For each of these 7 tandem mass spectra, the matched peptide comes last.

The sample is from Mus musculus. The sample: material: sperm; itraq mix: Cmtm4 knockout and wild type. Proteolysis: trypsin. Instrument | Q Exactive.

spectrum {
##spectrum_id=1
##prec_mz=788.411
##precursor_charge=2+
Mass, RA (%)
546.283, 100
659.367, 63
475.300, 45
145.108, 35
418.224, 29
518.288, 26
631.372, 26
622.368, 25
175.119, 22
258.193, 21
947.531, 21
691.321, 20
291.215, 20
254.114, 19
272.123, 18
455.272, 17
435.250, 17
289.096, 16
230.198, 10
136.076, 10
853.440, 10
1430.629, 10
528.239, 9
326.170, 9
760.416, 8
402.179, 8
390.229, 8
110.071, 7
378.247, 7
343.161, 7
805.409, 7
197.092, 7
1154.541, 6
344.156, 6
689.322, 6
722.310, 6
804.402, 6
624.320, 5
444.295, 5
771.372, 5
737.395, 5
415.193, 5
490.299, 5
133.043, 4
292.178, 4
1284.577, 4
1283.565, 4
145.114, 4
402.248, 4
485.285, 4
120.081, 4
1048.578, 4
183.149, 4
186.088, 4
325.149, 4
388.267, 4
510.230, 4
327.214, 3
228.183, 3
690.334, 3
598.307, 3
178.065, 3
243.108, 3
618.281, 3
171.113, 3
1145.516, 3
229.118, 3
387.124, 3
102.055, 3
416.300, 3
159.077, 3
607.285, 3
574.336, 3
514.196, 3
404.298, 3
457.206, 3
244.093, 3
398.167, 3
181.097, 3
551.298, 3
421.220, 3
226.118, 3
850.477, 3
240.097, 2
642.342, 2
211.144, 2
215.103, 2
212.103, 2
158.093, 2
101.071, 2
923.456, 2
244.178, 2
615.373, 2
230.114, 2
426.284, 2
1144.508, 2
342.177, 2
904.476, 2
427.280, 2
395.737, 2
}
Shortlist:
1. [Acetyl]-ATGANATPLDFPSK[iTRAQ4plex] - confident
Source protein: Splicing factor 1 (Sf1, Q64213)
Position in protein: 2-15
Species: Mus musculus
Observed mass: 1574.807 Da
Identified fragments: 120.081 Imm-F, 145.108 whole tag, 197.092 b2-H2O, 212.103 internal TGA-H2O, 215.103 b2, 230.114 internal TGA, 243.108 internal GAN, 254.114 b3-H2O, 272.123 b3, 291.215 y1, 325.149 b4-H2O, 326.170 internal PLD, 343.161 b4, 344.156 internal TGAN, 378.247 y2, 457.206 b5, 475.300 y3, 510.230 b6-H2O, 528.239 b6, 622.368 y4, 737.395 y5, 850.477 y6, 947.531 y7, 1048.578 y8

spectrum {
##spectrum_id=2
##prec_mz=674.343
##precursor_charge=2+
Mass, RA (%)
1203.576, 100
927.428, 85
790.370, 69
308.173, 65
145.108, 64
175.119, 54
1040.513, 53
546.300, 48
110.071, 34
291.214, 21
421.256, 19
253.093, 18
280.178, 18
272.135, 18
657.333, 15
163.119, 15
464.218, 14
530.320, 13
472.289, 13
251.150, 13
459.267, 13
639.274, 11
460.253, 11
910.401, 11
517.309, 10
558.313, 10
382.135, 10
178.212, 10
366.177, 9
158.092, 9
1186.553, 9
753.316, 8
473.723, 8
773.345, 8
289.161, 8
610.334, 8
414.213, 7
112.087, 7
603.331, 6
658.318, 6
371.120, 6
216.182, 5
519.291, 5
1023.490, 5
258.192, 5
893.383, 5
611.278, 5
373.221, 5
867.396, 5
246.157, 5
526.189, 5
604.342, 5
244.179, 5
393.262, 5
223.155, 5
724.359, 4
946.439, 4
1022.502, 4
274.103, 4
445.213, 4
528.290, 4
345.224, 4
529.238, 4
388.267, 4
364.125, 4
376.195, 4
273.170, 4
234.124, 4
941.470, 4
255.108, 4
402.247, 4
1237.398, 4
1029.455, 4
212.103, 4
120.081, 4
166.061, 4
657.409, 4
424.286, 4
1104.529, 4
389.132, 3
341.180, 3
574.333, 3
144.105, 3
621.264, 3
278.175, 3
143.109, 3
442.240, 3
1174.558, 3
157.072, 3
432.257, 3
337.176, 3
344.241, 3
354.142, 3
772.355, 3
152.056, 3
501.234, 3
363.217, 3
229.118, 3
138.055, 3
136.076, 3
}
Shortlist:
1. [iTRAQ4plex]-YLHDESGLNR - confident
Source protein: Septin-2 (Septin2, P42208)
Position in protein: 129-138
Species: Mus musculus
Observed mass: 1346.671 Da
Identified fragments: 110.071 Imm-H, 112.087 Imm-R-NH3, 136.076 Imm-Y, 145.108 whole tag, 158.092 y1-NH3, 175.119 y1, 223.155 internal LH-CO, 251.150 internal LH, 253.093 internal HD, 272.135 y2-NH3, 274.103 internal ESG, 280.178 a1, 289.161 y2, 308.173 b1, 364.125 internal HDE-H2O, 366.177 internal LHD, 382.135 internal HDE, 389.132 internal DESG, 393.262 a2, 402.247 y3, 421.256 b2, 442.240 y4-NH3, 445.213 b6++, 459.267 y4, 464.218 y8++, 473.723 b7++, 528.290 y5-H2O, 530.320 a3, 546.300 y5, 558.313 b3, 657.333 y6-H2O, 658.318 y6-NH3, 772.355 y7-H2O, 773.345 y7-NH3, 790.370 y7, 910.401 y8-NH3, 927.428 y8, 946.439 b7, 1022.502 y9-H2O, 1023.490 y9-NH3, 1040.513 y9

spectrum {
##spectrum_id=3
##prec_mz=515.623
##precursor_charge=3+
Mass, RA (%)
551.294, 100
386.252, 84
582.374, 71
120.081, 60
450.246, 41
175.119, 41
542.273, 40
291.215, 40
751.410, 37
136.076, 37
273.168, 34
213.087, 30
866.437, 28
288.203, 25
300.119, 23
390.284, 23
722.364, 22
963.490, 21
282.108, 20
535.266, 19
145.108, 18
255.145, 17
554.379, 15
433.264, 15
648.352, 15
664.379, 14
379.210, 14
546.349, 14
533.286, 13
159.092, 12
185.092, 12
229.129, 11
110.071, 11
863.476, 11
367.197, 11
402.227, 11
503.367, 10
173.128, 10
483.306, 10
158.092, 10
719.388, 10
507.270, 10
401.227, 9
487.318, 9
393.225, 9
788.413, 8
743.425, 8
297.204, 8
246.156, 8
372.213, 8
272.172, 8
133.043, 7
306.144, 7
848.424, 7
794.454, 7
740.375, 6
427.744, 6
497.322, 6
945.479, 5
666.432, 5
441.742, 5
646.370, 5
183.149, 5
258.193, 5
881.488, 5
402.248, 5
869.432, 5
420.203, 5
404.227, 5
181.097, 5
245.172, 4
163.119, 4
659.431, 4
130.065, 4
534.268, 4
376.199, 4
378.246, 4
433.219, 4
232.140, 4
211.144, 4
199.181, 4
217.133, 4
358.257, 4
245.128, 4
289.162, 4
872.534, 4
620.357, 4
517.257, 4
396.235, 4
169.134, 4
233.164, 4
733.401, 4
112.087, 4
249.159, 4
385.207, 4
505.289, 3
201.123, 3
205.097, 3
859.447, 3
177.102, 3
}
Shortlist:
1. [iTRAQ4plex]-QLPVPDSITGFAR - confident
Source protein: CDGSH iron-sulfur domain-containing protein 2 (Cisd2, Q9CQB5)
Position in protein: 20-32
Species: Mus musculus
Observed mass: 1543.847 Da
Identified fragments: 112.087 Imm-R-NH3, 120.081 Imm-F, 145.108 whole tag, 158.092 y1-NH3, 173.128 internal SI-CO, 175.119 y1, 177.102 internal GF-CO, 183.149 internal LP-CO, 185.092 internal PD-CO, 201.123 internal SI, 205.097 internal GF, 211.144 internal LP, 213.087 internal PD, 229.129 y2-NH3, 245.172 a1, 246.156 y2, 273.168 b1, 282.108 internal PDS-H2O, 300.119 internal PDS, 306.144 internal TGF, 358.257 a2, 376.199 y3-NH3, 386.252 b2, 393.225 y3, 433.219 y4-NH3, 450.246 y4, 483.306 b3, 533.286 y5-H2O, 534.268 y5-NH3, 551.294 y5, 554.379 a4, 582.374 b4, 646.370 y6-H2O, 664.379 y6, 733.401 y7-H2O, 751.410 y7, 794.454 b6, 848.424 y8-H2O, 863.476 b7-H2O, 866.437 y8, 881.488 b7, 945.479 y9-H2O, 963.490 y9

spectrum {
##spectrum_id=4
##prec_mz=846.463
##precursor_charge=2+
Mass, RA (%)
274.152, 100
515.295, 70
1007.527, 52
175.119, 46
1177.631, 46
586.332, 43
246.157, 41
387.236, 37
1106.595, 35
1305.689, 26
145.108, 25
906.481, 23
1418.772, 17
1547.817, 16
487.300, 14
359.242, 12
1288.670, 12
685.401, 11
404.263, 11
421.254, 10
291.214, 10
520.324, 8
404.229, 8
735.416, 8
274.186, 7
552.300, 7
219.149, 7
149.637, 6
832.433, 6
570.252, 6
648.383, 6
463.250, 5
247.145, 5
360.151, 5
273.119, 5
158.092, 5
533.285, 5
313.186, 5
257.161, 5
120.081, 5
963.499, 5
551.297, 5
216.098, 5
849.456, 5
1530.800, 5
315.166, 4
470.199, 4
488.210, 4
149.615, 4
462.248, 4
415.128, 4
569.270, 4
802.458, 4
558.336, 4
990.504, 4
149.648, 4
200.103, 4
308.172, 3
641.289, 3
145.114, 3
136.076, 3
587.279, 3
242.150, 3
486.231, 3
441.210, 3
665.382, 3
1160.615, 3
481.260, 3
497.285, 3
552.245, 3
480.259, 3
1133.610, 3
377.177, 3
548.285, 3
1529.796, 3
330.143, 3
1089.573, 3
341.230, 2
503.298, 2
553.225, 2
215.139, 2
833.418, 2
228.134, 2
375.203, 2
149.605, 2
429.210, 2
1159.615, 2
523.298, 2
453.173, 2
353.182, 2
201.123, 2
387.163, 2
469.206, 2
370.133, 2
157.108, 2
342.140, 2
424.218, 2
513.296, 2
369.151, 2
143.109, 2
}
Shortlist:
1. [iTRAQ4plex]-EIQAVTGNSQVFVR - confident
Source protein: Retinol dehydrogenase 11 (Rdh11, Q9QYF1)
Position in protein: 81-94
Species: Mus musculus
Observed mass: 1690.911 Da
Identified fragments: 120.081 Imm-F, 145.108 whole tag, 157.108 y1-H2O, 158.092 y1-NH3, 175.119 y1, 200.103 internal QA, 201.123 internal VT, 216.098 internal SQ, 219.149 internal VF-CO, 228.134 internal QV, 242.150 internal IQ, 246.157 a1, 247.145 internal VF, 257.161 y2-NH3, 273.119 internal TGN, 274.152 b1, 274.186 y2, 313.186 internal IQA, 315.166 internal SQV, 330.143 internal NSQ, 359.242 a2, 360.151 internal TGNS, 375.203 internal QVF, 387.163 internal GNSQ, 387.236 b2, 404.229 y3-NH3, 421.254 y3, 429.210 internal NSQV, 487.300 a3, 497.285 b3-H2O, 503.298 y4-NH3, 515.295 b3, 520.324 y4, 558.336 a4, 586.332 b4, 648.383 y5, 685.401 b5, 735.416 y6, 832.433 y7-NH3, 849.456 y7, 906.481 y8, 990.504 y9-NH3, 1007.527 y9, 1089.573 y10-NH3, 1106.595 y10, 1159.615 y11-H2O, 1160.615 y11-NH3, 1177.631 y11, 1288.670 y12-NH3, 1305.689 y12, 1418.772 y13

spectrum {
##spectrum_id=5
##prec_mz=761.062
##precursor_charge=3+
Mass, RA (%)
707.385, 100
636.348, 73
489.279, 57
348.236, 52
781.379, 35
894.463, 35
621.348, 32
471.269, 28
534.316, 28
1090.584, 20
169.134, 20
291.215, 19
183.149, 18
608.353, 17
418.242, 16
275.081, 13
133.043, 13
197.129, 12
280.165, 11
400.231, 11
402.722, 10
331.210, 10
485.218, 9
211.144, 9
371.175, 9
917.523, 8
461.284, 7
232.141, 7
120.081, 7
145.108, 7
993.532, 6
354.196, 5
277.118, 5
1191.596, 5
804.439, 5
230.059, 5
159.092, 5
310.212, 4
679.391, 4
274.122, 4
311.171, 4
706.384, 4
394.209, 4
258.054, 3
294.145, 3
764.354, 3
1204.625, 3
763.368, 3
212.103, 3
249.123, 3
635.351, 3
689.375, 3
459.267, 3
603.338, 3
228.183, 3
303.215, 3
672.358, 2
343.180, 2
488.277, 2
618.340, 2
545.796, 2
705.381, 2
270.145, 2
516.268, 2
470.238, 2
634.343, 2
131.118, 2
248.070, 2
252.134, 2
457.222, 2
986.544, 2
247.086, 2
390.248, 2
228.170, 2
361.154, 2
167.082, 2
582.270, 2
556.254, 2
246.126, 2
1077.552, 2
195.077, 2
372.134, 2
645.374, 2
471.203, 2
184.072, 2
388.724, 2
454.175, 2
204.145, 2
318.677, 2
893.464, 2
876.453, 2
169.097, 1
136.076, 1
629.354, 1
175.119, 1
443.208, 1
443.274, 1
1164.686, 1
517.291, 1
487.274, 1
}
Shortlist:
1. [iTRAQ4plex]-SVSAFAPIC[Carbamidomethyl]NPVLC[Carbamidomethyl]SWGK[iTRAQ4plex] - confident
Source protein: S-formylglutathione hydrolase (Esd, Q9R0P3)
Position in protein: 168-185
Species: Mus musculus
Observed mass: 2280.164 Da
Identified fragments: 120.081 Imm-F, 133.043 Imm-C(cam), 145.108 whole tag, 159.092 Imm-W, 169.097 internal AP, 169.134 internal PV-CO, 183.149 internal PI-CO, 197.129 internal PV, 204.145 a1, 211.144 internal PI, 212.103 internal NP, 230.059 internal C[Carbamidomethyl]S-H2O, 232.141 b1, 246.126 internal IC[Carbamidomethyl]-CO, 247.086 internal C[Carbamidomethyl]N-CO, 248.070 internal C[Carbamidomethyl]S, 274.122 internal IC[Carbamidomethyl], 275.081 internal C[Carbamidomethyl]N, 291.215 y1, 303.215 a2, 310.212 internal PVL, 311.171 internal NPV, 331.210 b2, 348.236 y2, 361.154 internal LC[Carbamidomethyl]S, 371.175 internal PIC[Carbamidomethyl], 372.134 internal C[Carbamidomethyl]NP, 390.248 a3, 400.231 b3-H2O, 418.242 b3, 461.284 a4, 471.203 internal C[Carbamidomethyl]NPV, 471.269 b4-H2O, 485.218 internal PIC[Carbamidomethyl]N, 489.279 b4, 517.291 y3-NH3, 534.316 y3, 545.796 y8++, 582.270 internal PIC[Carbamidomethyl]NP, 603.338 y4-H2O, 608.353 a5, 618.340 b5-H2O, 621.348 y4, 636.348 b5, 679.391 a6, 689.375 b6-H2O, 707.385 b6, 763.368 y5-H2O, 764.354 y5-NH3, 781.379 y5, 804.439 b7, 876.453 y6-H2O, 894.463 y6, 917.523 b8, 993.532 y7, 1077.552 b9, 1090.584 y8, 1191.596 b10, 1204.625 y9

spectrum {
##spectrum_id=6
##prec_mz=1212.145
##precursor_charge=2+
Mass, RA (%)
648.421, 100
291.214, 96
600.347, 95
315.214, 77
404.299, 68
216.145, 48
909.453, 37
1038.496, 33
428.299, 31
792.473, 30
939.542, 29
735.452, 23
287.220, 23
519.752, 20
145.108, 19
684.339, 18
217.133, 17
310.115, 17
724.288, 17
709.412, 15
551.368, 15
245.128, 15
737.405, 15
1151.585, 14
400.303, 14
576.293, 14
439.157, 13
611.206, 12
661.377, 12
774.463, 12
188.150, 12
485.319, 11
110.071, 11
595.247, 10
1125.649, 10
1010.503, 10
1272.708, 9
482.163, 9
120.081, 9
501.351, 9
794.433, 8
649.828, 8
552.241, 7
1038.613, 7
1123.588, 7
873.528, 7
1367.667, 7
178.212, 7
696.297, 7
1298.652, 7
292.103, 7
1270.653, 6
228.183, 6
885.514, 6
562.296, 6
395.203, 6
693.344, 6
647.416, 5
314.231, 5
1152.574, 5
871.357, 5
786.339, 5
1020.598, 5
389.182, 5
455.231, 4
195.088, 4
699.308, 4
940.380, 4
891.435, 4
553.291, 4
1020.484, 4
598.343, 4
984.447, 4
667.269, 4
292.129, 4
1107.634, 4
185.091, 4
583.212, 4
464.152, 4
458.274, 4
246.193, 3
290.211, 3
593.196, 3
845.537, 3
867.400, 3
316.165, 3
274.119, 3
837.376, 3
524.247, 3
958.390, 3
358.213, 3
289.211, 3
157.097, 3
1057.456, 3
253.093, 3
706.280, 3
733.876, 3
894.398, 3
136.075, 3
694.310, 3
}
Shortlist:
1. [iTRAQ4plex]-AVIGDHGDEIFSVFGSPFLK[iTRAQ4plex] - confident
Source protein: Carboxylesterase 1D (Ces1d, Q8VCT4)
Position in protein: 461-480
Species: Mus musculus
Observed mass: 2422.275 Da
Identified fragments: 110.071 Imm-H, 120.081 Imm-F, 145.108 whole tag, 157.097 internal SP-CO, 185.091 internal SP, 188.150 a1, 195.088 internal HG, 216.145 b1, 217.133 internal PF-CO, 245.128 internal PF, 253.093 internal DH, 274.119 internal FGS-H2O, 287.220 a2, 291.214 y1, 292.129 internal FGS, 310.115 internal GDH, 315.214 b2, 358.213 internal PFL, 389.182 internal FGSP, 400.303 a3, 404.299 y2, 428.299 b3, 439.157 internal HGDE, 485.319 b4, 551.368 y3, 576.293 b10++, 600.347 b5, 648.421 y4, 649.828 b11++, 684.339 b12-H2O++, 693.344 b12++, 709.412 a6, 733.876 b13-H2O++, 735.452 y5, 737.405 b6, 774.463 y6-H2O, 792.473 y6, 794.433 b7, 891.435 b8-H2O, 909.453 b8, 939.542 y7, 1010.503 b18++, 1020.484 b9-H2O, 1020.598 y8-H2O, 1038.496 b9, 1038.613 y8, 1107.634 y9-H2O, 1123.588 a10, 1125.649 y9, 1151.585 b10, 1270.653 a11, 1272.708 y10, 1298.652 b11, 1367.667 b12-H2O

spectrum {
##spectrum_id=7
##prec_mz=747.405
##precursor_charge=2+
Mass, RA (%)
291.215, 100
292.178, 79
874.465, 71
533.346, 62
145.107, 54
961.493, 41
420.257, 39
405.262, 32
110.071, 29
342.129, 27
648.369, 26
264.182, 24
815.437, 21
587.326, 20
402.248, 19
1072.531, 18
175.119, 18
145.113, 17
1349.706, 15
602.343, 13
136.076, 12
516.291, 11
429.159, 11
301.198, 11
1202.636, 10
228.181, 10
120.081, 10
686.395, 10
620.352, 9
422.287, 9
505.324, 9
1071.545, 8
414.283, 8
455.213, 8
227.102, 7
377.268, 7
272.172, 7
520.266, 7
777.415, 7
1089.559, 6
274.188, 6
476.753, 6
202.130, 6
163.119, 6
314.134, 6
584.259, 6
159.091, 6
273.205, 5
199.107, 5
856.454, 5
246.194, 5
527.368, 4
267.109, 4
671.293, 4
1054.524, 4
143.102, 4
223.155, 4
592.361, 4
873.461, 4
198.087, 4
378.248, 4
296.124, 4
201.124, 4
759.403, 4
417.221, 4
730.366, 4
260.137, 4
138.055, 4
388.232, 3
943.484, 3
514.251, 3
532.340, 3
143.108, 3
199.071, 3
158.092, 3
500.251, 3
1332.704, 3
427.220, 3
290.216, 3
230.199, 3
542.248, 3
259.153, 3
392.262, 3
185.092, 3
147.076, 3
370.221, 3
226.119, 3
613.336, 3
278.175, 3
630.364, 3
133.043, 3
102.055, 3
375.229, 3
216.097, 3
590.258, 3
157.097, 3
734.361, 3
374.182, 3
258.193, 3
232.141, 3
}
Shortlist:
1. [iTRAQ4plex]-FIQSPEDLEK[iTRAQ4plex] - confident
Observed mass: 1492.795 Da
Identified fragments: 102.055 Imm-E, 120.081 Imm-F, 157.097 internal SP-CO, 185.092 internal SP, 198.087 internal QS-H2O, 199.107 internal PE-CO, 216.097 internal QS, 227.102 internal PE, 264.182 a1, 273.205 y1-H2O, 274.188 y1-NH3, 291.215 y1, 292.178 b1, 296.124 internal SPE-H2O, 314.134 internal SPE, 342.129 internal PED, 377.268 a2, 402.248 y2-H2O, 405.262 b2, 420.257 y2, 429.159 internal SPED, 455.213 internal PEDL, 505.324 a3, 516.291 b3-NH3, 533.346 y3, 584.259 internal PEDLE, 592.361 a4, 602.343 b4-H2O, 620.352 b4, 630.364 y4-H2O, 648.369 y4, 759.403 y5-H2O, 777.415 y5, 856.454 y6-H2O, 874.465 y6, 943.484 y7-H2O, 1071.545 y8-H2O, 1072.531 y8-NH3, 1089.559 y8, 1202.636 y9